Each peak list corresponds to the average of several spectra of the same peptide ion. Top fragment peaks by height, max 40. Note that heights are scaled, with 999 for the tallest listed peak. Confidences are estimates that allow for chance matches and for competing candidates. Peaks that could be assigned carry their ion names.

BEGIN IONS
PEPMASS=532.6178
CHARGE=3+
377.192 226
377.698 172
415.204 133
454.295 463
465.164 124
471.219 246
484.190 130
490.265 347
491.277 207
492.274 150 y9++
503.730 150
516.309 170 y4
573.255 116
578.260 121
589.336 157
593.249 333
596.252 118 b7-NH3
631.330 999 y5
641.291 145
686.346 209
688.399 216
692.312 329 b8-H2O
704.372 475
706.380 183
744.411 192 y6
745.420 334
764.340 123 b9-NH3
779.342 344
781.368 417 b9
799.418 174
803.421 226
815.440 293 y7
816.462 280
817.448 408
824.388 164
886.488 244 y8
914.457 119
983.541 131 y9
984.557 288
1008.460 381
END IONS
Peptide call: GPSSGNLPAALDVEIR (0.90)
Modified residues: none; Calculated mass: 1594.8315 Da; Matched intensity: 32%; Order taken from the database: G1-L7, V13-R16

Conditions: Material from Zea mays was analysed. Acquired with CID fragmentation.